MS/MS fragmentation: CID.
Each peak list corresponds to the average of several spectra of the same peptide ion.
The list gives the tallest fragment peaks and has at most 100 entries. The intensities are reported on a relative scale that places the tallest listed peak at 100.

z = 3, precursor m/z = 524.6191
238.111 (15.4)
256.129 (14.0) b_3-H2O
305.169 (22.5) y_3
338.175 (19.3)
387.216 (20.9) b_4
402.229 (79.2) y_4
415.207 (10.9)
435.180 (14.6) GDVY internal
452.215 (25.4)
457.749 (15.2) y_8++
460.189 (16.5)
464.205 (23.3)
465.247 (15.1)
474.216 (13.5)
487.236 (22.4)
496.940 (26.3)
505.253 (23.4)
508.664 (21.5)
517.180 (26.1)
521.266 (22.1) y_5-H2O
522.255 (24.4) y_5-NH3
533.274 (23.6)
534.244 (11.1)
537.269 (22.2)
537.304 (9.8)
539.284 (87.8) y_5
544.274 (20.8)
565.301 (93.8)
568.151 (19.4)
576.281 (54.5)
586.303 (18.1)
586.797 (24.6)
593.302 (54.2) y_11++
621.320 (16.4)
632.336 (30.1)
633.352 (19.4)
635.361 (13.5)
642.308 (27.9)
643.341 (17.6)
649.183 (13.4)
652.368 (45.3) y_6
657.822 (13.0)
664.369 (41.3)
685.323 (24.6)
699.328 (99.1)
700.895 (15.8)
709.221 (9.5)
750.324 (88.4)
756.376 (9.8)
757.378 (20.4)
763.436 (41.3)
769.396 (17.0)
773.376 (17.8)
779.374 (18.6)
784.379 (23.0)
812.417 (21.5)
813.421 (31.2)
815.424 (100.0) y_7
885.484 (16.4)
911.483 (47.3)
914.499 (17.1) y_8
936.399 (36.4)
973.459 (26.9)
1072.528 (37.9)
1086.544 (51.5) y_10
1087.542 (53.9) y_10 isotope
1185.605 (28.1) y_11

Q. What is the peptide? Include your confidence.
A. TATIVGDVYIHPSAK
Confidence: confident, 99%

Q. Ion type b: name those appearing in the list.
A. b4.

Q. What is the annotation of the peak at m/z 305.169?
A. m/z 305.169 represents y_3, namely the last 3 residues (SAK), charge 1+.

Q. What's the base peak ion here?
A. m/z 815.424 is due to y_7, that is, the last 7 residues (YIHPSAK), charge 1+.